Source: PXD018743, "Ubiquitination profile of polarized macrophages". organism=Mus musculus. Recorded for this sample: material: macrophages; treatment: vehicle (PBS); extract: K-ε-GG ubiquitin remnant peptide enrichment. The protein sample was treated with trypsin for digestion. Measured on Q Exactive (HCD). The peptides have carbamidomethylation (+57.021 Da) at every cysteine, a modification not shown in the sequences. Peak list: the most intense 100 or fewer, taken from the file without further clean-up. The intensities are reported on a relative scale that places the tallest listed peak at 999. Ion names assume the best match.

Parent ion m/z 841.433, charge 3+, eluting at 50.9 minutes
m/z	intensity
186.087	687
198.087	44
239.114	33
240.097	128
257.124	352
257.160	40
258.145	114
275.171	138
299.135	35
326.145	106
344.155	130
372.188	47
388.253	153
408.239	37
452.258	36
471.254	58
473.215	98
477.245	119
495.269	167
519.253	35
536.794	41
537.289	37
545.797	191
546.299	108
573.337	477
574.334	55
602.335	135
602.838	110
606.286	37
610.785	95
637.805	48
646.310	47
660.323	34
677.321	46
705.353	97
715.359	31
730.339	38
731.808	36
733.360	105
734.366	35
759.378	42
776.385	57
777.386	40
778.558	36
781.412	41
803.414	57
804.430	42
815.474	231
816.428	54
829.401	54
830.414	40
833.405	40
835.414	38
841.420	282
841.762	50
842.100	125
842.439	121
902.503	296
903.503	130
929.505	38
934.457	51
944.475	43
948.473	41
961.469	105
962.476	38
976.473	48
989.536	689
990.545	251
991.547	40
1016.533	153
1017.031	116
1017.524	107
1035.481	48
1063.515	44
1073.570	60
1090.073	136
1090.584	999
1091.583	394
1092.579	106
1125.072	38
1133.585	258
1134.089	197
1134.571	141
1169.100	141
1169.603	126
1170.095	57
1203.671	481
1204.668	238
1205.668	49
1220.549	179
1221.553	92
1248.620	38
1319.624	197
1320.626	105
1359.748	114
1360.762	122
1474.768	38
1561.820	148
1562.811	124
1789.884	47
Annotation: 186.087 is b2, 239.114 is b3-H2O, 240.097 is b3-NH3, 257.124 is b3, 257.160 is y2-H2O, 258.145 is y2-NH3, 275.171 is y2, 326.145 is b4-H2O, 344.155 is b4, 372.188 is int(K[+114.0429]E), 388.253 is y3, 408.239 is y6^2, 471.254 is int(K[+114.0429]EV), 473.215 is b5-H2O, 477.245 is int(SFK[+114.0429]), 495.269 is y8^2, 519.253 is int(FK[+114.0429]E), 536.794 is y9-H2O^2, 537.289 is y9-NH3^2, 545.797 is y9^2, 546.299 is y9^2 iso1, 573.337 is y5, 602.335 is y10^2, 602.838 is y10^2 iso1, 606.286 is int(SFK[+114.0429]E), 610.785 is b11^2, 660.323 is b12^2, 715.359 is b6-H2O, 733.360 is b6, 734.366 is b6 iso1, 781.412 is y14^2, 803.414 is y21^3, 815.474 is y6, 835.414 is parent-H2O^3, 902.503 is y7, 903.503 is y7 iso1, 961.469 is b8, 962.476 is b8 iso1, 989.536 is y8, 990.545 is y8 iso1, 991.547 is y8 iso2, 1016.533 is y17^2, 1017.031 is y17^2 iso1, 1017.524 is y17^2 iso2, 1073.570 is y9-NH3, 1090.073 is y18^2, 1090.584 is y9, 1091.583 is y9 iso1, 1092.579 is y9 iso2, 1125.072 is y19-NH3^2, 1133.585 is y19^2, 1134.089 is y19^2 iso1, 1169.100 is y20^2, 1169.603 is y20^2 iso1, 1170.095 is y20^2 iso2, 1203.671 is y10, 1204.668 is y10 iso1, 1205.668 is y10 iso2, 1220.549 is b11, 1221.553 is b11 iso1, 1319.624 is b12, 1320.626 is b12 iso1, 1359.748 is y12, 1360.762 is y12 iso1, 1474.768 is y13, 1561.820 is y14, 1562.811 is y14 iso1
Candidates, best first:
1. NAASFK[+114.0429]EVSDGVLTSSK[+114.0429]GQLQK (prob. 85%)
Modified residues: a diglycine remnant of ubiquitin on K6 and a diglycine remnant of ubiquitin on K17 | Chemical formula: C106H176N32O39 | Theoretical neutral mass: 2521.2772 Da | Bonds covered: 18 of 21 | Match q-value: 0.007 | Source protein: Perilipin-2 (Plin2, P43883) | Location: 357-378 | Species: Mus musculus | Observed mass: 2521.277 Da | Order not fixed by the main ion series: E7-V8, G18-Q19, Q21-K22